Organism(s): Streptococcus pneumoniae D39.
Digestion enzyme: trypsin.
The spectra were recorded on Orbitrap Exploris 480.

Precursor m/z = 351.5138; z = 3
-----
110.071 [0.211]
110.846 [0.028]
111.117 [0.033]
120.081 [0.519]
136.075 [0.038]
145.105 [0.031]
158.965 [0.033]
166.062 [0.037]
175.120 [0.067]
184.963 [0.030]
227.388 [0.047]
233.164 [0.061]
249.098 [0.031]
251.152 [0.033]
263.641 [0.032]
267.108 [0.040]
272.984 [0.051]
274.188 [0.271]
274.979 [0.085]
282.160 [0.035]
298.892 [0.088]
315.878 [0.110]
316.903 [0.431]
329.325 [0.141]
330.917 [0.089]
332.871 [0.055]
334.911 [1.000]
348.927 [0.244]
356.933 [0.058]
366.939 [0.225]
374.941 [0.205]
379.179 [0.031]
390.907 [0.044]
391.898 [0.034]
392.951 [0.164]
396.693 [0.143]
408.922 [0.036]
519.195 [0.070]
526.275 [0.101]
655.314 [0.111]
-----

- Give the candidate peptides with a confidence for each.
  {"FIHEHDVR": 0.99}

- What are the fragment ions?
  Imm-H (110.071), Imm-F (120.081), y1 (175.120), a2 (233.164), y4²⁺ (263.641), y2 (274.188), y6²⁺ (396.693), HEHD internal (519.195), y4 (526.275), y5 (655.314)

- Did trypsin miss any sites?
  Missed sites: 0.